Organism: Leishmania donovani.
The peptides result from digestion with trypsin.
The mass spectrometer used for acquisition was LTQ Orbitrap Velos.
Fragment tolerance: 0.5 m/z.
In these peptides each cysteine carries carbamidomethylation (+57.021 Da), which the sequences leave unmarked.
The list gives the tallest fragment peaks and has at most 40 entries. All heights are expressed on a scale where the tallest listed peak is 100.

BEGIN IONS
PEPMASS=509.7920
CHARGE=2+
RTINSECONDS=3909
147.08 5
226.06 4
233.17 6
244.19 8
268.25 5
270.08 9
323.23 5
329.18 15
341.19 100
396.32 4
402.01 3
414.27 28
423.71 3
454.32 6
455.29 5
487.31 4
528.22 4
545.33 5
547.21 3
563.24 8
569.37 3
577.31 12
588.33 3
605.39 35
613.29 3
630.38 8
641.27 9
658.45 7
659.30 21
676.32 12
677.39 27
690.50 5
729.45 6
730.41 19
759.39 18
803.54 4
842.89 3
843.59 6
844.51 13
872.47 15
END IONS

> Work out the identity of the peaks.
mz,ion
147.08,y1
329.18,b3
396.32,y4-H2O
414.27,y4
577.31,a5
588.33,b5-NH3
605.39,b5
690.50,y6
759.39,b7
844.51,y8-H2O or a8
872.47,b8

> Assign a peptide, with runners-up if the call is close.
RGDYIPGIK
ID confidence: 0.99

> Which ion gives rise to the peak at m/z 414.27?
m/z: 414.27 | Ion: y4 | Description: the last 4 residues (PGIK), charge 1+

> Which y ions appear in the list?
y1, y4 and y6.

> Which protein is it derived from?
pyruvate dehydrogenase (acetyl-transferring) (CGC20_39095, A0A504Y865), residues 236 to 244; it is shared, with other genes numbering 1.